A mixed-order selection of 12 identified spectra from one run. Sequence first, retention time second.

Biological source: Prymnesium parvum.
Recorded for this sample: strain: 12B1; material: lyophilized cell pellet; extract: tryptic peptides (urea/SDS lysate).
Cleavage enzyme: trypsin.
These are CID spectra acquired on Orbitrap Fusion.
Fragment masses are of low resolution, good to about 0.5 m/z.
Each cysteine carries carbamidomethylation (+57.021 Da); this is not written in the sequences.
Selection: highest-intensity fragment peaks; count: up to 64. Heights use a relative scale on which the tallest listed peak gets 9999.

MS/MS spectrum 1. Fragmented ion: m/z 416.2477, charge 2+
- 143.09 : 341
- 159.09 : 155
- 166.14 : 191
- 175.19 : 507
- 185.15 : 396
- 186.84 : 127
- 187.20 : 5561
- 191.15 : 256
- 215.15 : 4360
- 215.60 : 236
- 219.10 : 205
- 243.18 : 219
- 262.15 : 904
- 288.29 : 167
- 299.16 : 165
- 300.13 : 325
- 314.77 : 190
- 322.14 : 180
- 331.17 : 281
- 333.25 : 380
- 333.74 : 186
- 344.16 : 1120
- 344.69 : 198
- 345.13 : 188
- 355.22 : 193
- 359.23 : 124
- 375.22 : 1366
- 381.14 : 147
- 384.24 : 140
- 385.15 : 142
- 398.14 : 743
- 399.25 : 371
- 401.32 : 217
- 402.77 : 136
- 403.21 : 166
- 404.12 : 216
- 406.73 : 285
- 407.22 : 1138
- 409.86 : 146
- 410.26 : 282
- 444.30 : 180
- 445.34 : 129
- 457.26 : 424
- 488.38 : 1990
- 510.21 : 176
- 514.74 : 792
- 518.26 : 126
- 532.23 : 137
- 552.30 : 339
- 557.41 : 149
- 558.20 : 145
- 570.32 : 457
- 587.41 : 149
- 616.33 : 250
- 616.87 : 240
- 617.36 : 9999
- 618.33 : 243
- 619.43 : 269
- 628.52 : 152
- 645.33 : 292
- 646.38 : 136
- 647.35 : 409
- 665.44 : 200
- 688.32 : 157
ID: TLELLSR 98%
Annotation:
* 175.19 = y1
* 262.15 = y2
* 375.22 = y3
* 488.38 = y4
* 617.36 = y5
* 215.15 = b2
* 344.16 = b3
* 457.26 = b4
* 570.32 = b5
* 552.30 = b5-H2O
* 187.20 = a2
* 407.22 = precursor-H2O++
* 618.33 = y5 isotope
Recorded at 62.2 min

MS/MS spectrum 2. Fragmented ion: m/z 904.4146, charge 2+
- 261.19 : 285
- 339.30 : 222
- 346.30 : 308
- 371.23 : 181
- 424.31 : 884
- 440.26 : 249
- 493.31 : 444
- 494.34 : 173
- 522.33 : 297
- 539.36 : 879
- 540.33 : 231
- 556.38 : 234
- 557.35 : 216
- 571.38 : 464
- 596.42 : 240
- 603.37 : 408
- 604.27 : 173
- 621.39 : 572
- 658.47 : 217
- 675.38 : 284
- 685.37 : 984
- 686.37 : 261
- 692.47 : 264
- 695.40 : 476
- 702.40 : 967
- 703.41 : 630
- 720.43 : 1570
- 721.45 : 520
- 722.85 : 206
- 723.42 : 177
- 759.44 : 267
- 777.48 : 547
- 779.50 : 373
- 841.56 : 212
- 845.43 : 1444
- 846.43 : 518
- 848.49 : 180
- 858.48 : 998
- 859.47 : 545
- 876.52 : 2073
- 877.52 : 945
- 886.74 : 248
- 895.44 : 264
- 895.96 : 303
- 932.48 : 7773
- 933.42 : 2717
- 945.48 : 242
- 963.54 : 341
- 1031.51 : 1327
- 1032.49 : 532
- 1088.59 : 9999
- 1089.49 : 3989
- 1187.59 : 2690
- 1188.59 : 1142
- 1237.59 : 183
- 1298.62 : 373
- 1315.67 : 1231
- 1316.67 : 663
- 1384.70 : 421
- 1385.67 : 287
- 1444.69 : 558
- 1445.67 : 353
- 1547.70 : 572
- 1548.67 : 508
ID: YSIEQVGVSCNFYGGK 99%
Annotation:
* 261.19 = y3
* 424.31 = y4
* 571.38 = y5
* 685.37 = y6
* 845.43 = y7
* 932.48 = y8
* 1031.51 = y9
* 1088.59 = y10
* 1187.59 = y11
* 1315.67 = y12
* 658.47 = y12++
* 1444.69 = y13
* 722.85 = y13++
* 779.50 = y14++
* 493.31 = b4
* 621.39 = b5
* 720.43 = b6
* 777.48 = b7
* 876.52 = b8
* 963.54 = b9
* 1237.59 = b11
* 1384.70 = b12
* 1547.70 = b13
* 1298.62 = y12-NH3
* 346.30 = b3-H2O
* 603.37 = b5-H2O
* 702.40 = b6-H2O
* 759.44 = b7-H2O
* 858.48 = b8-H2O
* 945.48 = b9-H2O
* 692.47 = a6
* 848.49 = a8
* 895.44 = precursor-H2O++
* 494.34 = b4 isotope
* 686.37 = y6 isotope
* 721.45 = b6 isotope
* 846.43 = y7 isotope
* 877.52 = b8 isotope
* 933.42 = y8 isotope
* 1032.49 = y9 isotope
* 1089.49 = y10 isotope
* 1188.59 = y11 isotope
* 1316.67 = y12 isotope
* 1385.67 = b12 isotope
* 1445.67 = y13 isotope
* 1548.67 = b13 isotope
Recorded at 85.5 min

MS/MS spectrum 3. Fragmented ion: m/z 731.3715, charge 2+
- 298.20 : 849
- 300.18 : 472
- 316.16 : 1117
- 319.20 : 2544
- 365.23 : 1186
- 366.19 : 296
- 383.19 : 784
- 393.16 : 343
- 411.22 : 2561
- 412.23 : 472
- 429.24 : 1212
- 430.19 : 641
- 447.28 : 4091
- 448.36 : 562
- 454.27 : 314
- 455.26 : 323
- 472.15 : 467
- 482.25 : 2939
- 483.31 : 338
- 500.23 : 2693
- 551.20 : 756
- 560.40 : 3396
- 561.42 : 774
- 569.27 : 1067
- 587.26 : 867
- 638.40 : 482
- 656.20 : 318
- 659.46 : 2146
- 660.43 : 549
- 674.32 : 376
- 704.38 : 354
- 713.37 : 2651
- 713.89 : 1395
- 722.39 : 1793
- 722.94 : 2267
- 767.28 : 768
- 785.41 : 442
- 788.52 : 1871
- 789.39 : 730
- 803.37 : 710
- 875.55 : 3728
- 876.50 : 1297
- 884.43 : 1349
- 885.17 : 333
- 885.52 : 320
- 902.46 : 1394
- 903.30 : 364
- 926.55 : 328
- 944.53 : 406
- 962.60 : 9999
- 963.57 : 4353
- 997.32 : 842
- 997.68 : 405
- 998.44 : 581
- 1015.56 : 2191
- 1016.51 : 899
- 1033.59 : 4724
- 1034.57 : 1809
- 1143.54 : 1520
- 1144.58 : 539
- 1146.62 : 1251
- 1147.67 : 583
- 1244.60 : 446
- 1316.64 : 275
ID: EGELASSEVLQTAK 99%
Annotation:
* 319.20 = y3
* 447.28 = y4
* 560.40 = y5
* 659.46 = y6
* 788.52 = y7
* 875.55 = y8
* 962.60 = y9
* 1033.59 = y10
* 1146.62 = y11
* 638.40 = y12++
* 316.16 = b3
* 429.24 = b4
* 500.23 = b5
* 587.26 = b6
* 674.32 = b7
* 803.37 = b8
* 902.46 = b9
* 1015.56 = b10
* 1143.54 = b11
* 1244.60 = b12
* 944.53 = y9-H2O
* 298.20 = b3-H2O
* 411.22 = b4-H2O
* 482.25 = b5-H2O
* 569.27 = b6-H2O
* 785.41 = b8-H2O
* 884.43 = b9-H2O
* 997.68 = b10-H2O
* 722.39 = precursor-H2O++
* 448.36 = y4 isotope
* 483.31 = b5-H2O isotope
* 561.42 = y5 isotope
* 660.43 = y6 isotope
* 789.39 = y7 isotope
* 876.50 = y8 isotope
* 903.30 = b9 isotope
* 963.57 = y9 isotope
* 1016.51 = b10 isotope
* 1034.57 = y10 isotope
* 1144.58 = b11 isotope
* 1147.67 = y11 isotope
Recorded at 60.8 min

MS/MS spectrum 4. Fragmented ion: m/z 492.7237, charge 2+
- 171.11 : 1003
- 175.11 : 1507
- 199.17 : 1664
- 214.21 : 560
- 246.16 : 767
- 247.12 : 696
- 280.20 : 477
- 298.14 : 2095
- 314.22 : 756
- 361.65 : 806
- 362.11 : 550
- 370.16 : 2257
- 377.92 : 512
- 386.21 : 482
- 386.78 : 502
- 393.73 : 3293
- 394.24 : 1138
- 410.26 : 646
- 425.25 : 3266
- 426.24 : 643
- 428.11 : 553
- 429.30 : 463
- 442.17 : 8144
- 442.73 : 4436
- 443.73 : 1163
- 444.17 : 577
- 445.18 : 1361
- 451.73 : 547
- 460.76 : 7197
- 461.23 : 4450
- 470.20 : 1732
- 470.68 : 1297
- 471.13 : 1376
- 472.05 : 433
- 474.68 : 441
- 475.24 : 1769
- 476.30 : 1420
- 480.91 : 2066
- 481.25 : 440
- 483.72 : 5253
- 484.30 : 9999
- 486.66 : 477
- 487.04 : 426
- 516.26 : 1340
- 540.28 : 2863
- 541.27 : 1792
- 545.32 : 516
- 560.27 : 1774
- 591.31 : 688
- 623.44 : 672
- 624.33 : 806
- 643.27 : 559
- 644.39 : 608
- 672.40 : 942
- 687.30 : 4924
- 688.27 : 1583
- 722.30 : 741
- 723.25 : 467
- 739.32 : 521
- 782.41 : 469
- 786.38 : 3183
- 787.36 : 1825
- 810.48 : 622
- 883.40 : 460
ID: TPVM[Oxidation]DSYR 99%
Annotation:
* 175.11 = y1
* 425.25 = y3
* 540.28 = y4
* 687.30 = y5
* 786.38 = y6
* 393.73 = y6++
* 883.40 = y7
* 442.17 = y7++
* 199.17 = b2
* 298.14 = b3
* 445.18 = b4
* 560.27 = b5
* 810.48 = b7
* 280.20 = b3-H2O
* 171.11 = a2
* 782.41 = a7
* 483.72 = precursor-H2O++
* 426.24 = y3 isotope
* 688.27 = y5 isotope
* 787.36 = y6 isotope
Recorded at 24.5 min

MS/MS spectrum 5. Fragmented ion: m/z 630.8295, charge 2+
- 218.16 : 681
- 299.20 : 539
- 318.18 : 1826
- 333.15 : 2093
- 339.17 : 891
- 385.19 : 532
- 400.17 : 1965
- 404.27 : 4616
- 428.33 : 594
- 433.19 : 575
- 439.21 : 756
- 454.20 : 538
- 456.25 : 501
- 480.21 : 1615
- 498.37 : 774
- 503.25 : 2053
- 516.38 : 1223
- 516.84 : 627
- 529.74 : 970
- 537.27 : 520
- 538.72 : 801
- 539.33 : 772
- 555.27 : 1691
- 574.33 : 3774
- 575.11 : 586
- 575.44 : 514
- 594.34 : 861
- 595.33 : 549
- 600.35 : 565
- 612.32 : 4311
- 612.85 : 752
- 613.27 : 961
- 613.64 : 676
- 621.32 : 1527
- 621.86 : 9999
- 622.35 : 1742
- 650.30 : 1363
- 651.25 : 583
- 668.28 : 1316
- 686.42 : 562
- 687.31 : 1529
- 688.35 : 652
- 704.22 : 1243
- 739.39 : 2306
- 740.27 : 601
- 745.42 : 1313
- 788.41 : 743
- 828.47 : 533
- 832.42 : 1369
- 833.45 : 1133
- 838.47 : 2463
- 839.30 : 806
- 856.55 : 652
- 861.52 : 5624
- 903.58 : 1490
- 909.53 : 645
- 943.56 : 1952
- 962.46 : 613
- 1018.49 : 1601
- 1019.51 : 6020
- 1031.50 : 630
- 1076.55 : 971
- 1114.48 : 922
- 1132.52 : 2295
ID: KIWESALDGNK 98%
Annotation:
* 318.18 = y3
* 433.19 = y4
* 704.22 = y7
* 1019.51 = y9
* 1132.52 = y10
* 428.33 = b3
* 828.47 = b7
* 943.56 = b8
* 1114.48 = b10
* 600.35 = y6-NH3
* 686.42 = y7-H2O
* 539.33 = b4-H2O
* 400.17 = a3
* 687.31 = y7-NH3 or a6
* 621.86 = precursor-H2O++
Recorded at 50.7 min

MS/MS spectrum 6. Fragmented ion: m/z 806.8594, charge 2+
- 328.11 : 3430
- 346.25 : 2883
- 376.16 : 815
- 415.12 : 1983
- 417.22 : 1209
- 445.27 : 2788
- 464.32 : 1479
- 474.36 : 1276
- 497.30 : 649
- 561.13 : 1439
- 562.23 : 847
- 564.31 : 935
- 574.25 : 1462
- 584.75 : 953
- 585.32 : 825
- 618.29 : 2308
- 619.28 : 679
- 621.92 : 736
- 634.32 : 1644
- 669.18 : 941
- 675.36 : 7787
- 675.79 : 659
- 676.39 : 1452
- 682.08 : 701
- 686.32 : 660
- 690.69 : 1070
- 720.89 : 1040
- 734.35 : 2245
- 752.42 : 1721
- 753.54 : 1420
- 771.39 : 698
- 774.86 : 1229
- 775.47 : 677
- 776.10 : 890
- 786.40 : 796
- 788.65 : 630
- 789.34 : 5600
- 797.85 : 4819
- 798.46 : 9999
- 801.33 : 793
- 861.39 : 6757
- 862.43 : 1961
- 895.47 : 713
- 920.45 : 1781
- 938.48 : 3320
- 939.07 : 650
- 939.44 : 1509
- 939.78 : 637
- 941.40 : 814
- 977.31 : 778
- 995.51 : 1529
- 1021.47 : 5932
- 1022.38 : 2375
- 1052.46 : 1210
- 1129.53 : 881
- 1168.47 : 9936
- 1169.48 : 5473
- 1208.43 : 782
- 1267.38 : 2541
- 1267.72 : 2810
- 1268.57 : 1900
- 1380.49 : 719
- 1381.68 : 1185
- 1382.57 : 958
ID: MTIVFCGEGGSQNGR 99%
Annotation:
* 474.36 = y4
* 618.29 = y6
* 675.36 = y7
* 861.39 = y9
* 1021.47 = y10
* 1168.47 = y11
* 584.75 = y11++
* 634.32 = y12++
* 445.27 = b4
* 752.42 = b6
* 938.48 = b8
* 995.51 = b9
* 1052.46 = b10
* 1381.68 = b13
* 786.40 = y8-H2O
* 682.08 = y13-H2O++
* 734.35 = b6-H2O
* 920.45 = b8-H2O
* 417.22 = a4
* 564.31 = a5
* 328.11 = b3-H2O or y3-H2O
* 346.25 = y3 or b3
* 1267.72 = y12 or b12
* 797.85 = precursor-H2O++
* 619.28 = y6 isotope
* 862.43 = y9 isotope
* 1022.38 = y10 isotope
* 1169.48 = y11 isotope
* 1382.57 = b13 isotope
Recorded at 68.1 min

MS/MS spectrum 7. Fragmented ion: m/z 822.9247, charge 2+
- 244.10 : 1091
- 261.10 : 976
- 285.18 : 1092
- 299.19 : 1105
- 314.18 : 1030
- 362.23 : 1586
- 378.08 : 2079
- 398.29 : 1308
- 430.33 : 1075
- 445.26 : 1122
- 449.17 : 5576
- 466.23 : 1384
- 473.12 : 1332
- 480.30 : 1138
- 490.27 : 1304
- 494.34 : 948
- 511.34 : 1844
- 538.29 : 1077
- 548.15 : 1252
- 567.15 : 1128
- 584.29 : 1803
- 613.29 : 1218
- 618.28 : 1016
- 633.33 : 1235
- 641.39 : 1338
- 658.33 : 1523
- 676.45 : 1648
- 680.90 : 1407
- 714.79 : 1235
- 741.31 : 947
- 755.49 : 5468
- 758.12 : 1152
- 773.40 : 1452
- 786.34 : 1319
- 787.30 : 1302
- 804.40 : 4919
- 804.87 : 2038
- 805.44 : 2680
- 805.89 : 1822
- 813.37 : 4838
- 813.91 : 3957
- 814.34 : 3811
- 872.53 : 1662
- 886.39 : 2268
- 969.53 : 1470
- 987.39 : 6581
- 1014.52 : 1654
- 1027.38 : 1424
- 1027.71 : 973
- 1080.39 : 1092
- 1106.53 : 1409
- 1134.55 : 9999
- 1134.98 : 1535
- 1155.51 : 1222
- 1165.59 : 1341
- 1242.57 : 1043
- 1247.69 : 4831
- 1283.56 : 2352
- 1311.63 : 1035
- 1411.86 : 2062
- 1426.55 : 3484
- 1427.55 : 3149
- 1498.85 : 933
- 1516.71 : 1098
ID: VGQLLFTMHQQGASK 99%
Annotation:
* 362.23 = y4
* 490.27 = y5
* 618.28 = y6
* 755.49 = y7
* 886.39 = y8
* 987.39 = y9
* 1134.55 = y10
* 1247.69 = y11
* 680.90 = y12++
* 773.40 = y14++
* 285.18 = b3
* 398.29 = b4
* 511.34 = b5
* 658.33 = b6
* 1027.38 = b9
* 1155.51 = b10
* 1283.56 = b11
* 1411.86 = b13
* 1498.85 = b14
* 969.53 = y9-H2O
* 641.39 = b6-NH3
* 872.53 = b8-H2O
* 494.34 = b5-NH3 or y9++
* 813.91 = precursor-H2O++
Recorded at 65.7 min

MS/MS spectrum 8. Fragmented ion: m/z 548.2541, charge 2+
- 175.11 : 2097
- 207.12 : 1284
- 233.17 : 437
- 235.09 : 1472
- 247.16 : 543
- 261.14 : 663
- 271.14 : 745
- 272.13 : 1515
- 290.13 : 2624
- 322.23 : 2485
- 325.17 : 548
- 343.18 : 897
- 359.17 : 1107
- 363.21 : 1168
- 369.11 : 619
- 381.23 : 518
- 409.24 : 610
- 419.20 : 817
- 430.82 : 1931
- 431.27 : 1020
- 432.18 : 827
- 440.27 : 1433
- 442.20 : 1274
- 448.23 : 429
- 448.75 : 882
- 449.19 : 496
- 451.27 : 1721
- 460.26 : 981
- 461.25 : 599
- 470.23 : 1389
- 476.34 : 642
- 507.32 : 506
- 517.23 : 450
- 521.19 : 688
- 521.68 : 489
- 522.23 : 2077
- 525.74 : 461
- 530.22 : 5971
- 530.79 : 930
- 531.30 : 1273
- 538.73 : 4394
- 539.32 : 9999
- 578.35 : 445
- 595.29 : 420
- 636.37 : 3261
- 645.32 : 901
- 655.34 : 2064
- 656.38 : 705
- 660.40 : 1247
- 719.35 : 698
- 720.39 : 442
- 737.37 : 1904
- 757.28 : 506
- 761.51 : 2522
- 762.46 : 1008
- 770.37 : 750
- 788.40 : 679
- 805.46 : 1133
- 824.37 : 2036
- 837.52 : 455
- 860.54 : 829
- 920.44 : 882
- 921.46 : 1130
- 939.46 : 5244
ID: GVDSTNAEFR 99%
Annotation:
* 175.11 = y1
* 322.23 = y2
* 451.27 = y3
* 522.23 = y4
* 636.37 = y5
* 737.37 = y6
* 369.11 = y6++
* 824.37 = y7
* 939.46 = y8
* 470.23 = y8++
* 272.13 = b3
* 359.17 = b4
* 460.26 = b5
* 645.32 = b7
* 719.35 = y6-H2O
* 442.20 = b5-H2O
* 757.28 = b8-NH3
* 921.46 = b9 or y8-H2O
* 539.32 = precursor-H2O++
Recorded at 34.7 min

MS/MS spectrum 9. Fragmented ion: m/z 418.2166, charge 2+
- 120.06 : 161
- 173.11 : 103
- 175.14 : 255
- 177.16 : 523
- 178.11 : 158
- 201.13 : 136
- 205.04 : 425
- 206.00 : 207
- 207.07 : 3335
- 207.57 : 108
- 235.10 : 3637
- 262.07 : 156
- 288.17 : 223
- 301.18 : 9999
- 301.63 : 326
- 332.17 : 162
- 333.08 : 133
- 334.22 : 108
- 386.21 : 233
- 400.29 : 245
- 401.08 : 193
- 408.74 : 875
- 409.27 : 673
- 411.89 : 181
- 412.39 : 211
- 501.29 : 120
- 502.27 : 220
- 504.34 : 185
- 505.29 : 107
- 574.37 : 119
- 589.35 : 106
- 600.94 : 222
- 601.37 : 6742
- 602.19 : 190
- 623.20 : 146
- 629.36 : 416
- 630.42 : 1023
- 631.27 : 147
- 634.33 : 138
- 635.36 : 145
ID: SFPELSR 90%
Annotation:
* 175.14 = y1
* 601.37 = y5
* 301.18 = y5++
* 235.10 = b2
* 207.07 = a2
* 408.74 = precursor-H2O++
* 602.19 = y5 isotope
Recorded at 55.3 min

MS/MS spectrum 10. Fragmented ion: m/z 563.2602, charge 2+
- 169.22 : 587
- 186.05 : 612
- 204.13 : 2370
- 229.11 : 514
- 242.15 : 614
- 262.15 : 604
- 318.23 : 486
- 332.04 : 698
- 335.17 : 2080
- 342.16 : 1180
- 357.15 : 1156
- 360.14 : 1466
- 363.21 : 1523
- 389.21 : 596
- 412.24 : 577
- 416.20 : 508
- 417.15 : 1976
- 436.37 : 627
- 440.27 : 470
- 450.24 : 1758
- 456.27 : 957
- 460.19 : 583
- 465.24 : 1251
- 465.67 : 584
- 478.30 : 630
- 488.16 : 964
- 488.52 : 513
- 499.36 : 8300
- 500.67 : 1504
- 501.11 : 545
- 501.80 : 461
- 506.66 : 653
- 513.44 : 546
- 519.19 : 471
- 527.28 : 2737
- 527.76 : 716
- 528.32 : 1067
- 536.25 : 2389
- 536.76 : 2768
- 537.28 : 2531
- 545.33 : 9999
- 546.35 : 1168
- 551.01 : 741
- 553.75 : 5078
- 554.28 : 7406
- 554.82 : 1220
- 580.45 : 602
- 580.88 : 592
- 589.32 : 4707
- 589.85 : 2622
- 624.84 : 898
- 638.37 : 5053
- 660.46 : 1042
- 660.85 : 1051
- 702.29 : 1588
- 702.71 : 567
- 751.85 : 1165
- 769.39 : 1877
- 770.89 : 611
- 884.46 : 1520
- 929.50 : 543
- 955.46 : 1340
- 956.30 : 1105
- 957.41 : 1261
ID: LGADMTSSTSR 99%
Annotation:
* 262.15 = y2
* 363.21 = y3
* 450.24 = y4
* 537.28 = y5
* 638.37 = y6
* 769.39 = y7
* 884.46 = y8
* 955.46 = y9
* 478.30 = y9++
* 242.15 = b3
* 357.15 = b4
* 488.16 = b5
* 589.32 = b6
* 554.28 = precursor-H2O++
Recorded at 29.9 min

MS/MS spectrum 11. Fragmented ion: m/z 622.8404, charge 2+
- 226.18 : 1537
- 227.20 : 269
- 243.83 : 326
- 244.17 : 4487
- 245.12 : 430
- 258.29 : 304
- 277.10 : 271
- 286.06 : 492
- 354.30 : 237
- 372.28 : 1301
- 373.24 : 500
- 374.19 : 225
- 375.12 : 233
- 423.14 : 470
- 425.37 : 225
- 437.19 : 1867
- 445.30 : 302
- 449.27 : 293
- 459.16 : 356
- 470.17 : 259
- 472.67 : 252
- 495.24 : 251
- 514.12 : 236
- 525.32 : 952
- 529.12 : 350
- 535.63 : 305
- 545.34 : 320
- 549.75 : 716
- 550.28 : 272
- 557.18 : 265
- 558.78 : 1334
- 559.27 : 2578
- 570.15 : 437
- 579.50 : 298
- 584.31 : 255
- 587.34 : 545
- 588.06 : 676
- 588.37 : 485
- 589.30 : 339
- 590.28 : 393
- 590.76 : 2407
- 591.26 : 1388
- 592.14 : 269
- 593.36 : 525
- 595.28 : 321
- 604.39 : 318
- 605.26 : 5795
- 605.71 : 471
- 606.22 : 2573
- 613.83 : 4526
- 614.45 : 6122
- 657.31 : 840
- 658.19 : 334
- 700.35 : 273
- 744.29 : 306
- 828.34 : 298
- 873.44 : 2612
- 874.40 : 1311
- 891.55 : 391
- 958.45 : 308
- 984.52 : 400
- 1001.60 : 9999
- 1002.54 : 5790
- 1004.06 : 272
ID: RLQMQSEKPK 95%
Annotation:
* 244.17 = y2
* 372.28 = y3
* 657.31 = b5
* 873.44 = b7
* 437.19 = b7++
* 1001.60 = b8
* 226.18 = y2-H2O
* 354.30 = y3-H2O
* 958.45 = y8-NH3
* 984.52 = b8-NH3
* 613.83 = precursor-H2O++
* 658.19 = b5 isotope
* 874.40 = b7 isotope
* 1002.54 = b8 isotope
Recorded at 9.9 min

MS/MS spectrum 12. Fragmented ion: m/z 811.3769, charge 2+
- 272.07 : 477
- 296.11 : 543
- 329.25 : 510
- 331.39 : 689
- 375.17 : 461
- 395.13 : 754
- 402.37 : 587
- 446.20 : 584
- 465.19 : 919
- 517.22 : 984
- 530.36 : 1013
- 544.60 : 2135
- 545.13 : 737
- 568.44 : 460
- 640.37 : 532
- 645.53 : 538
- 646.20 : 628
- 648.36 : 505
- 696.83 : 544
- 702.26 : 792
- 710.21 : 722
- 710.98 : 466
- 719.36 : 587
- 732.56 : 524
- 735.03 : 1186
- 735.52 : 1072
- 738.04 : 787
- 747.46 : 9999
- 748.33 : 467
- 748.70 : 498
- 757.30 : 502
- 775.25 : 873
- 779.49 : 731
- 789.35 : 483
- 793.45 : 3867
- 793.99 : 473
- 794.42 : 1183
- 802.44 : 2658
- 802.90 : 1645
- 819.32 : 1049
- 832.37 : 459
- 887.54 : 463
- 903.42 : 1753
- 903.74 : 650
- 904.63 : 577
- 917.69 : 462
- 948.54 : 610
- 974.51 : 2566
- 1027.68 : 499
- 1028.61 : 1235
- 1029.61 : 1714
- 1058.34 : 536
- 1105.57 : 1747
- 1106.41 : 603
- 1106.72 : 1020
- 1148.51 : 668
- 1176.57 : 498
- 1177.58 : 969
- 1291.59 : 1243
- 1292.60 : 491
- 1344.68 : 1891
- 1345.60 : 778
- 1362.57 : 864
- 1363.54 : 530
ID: AMQDAMAEEDKAALK 99%
Annotation:
* 402.37 = y4
* 530.36 = y5
* 645.53 = y6
* 903.42 = y8
* 974.51 = y9
* 1105.57 = y10
* 1176.57 = y11
* 1291.59 = y12
* 446.20 = b4
* 517.22 = b5
* 648.36 = b6
* 719.36 = b7
* 1362.57 = b13
* 702.26 = b7-NH3
* 1344.68 = b13-H2O
* 802.44 = precursor-H2O++
* 1106.41 = y10 isotope
* 1292.60 = y12 isotope
* 1363.54 = b13 isotope
Recorded at 52.0 min